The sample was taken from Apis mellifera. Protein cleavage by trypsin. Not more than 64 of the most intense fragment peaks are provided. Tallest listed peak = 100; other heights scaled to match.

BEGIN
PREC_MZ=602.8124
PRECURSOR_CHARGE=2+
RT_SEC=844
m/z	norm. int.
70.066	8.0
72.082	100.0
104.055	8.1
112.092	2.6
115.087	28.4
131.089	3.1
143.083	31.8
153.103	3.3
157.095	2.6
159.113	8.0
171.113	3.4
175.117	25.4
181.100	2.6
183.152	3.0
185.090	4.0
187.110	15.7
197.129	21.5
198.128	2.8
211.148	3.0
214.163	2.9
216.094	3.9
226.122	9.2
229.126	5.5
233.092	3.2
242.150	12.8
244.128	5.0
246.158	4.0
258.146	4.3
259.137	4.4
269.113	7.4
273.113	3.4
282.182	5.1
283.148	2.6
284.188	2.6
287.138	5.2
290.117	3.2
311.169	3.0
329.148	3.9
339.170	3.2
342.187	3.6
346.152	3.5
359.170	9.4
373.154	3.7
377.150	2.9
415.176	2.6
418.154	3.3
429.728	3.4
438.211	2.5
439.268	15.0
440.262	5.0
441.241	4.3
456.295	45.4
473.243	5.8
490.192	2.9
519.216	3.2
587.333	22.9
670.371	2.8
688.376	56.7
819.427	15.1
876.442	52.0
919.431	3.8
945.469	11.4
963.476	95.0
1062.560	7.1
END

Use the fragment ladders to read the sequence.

The precursor ion at m/z 602.8124 carries charge 2+, so its neutral mass is 1203.610 Da.

Here is the y series, read from the C-terminus and starting from water plus a proton (19.018):
y1 175.117: +156.099 = R
y2 246.158: +71.041 = A
y4 456.295: +210.137 = possibly L/I + P
y5 587.333: +131.038 = M
y6 688.376: +101.043 = T
y7 819.427: +131.051 = M
y8 876.442: +57.015 = G
y9 963.476: +87.034 = S
y10 1062.560: +99.084 = V
Beyond the last y ion, up to the whole peptide (MH+): 142.06 = perhaps A + A

The b ladder begins at 1.007 (a proton) and is read from the N-terminus:
b2 143.083: +142.076 = perhaps A + A
b3 242.150: +99.067 = V

Combined: (142.076 Da)VSGMTM(210.137 Da)AR. These steps give only the mass of each gap.

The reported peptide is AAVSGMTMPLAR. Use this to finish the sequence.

142.076 Da is AA, whose residues add up to 142.074.
210.137 Da is PL, whose residues add up to 210.137.
Whole peptide: calculated 1203.610 Da, measured 1203.610.

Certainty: 0.99
Peak labels: 72.08 -> V immonium, 963.48 -> y9, 688.38 -> y6, 876.44 -> y8, 456.30 -> y4, 143.08 -> b2, 115.09 -> a2, 175.12 -> y1, 587.33 -> y5, 187.11 -> int. VS, 819.43 -> y7, 439.27 -> y4-NH3, 242.15 -> b3, 945.47 -> y9-H2O, 226.12 -> int. VSG-H2O, 104.06 -> M immonium, 70.07 -> P immonium, 159.11 -> int. VS-CO, 1062.56 -> y10, 473.24 -> y9-H2O^2, 229.13 -> y2-NH3, 282.18 -> int. PLA, 244.13 -> int. VSG, 258.15 -> int. AVS, 246.16 -> y2, 342.19 -> int. MPL, 429.73 -> y8-H2O^2, 171.11 -> int. AV, 233.09 -> int. MT, 290.12 -> int. GMT, 211.15 -> int. PL, 311.17 -> b4-H2O, 183.15 -> int. PL-CO, 214.16 -> a3, 377.15 -> int. SGMT, 670.37 -> y6-H2O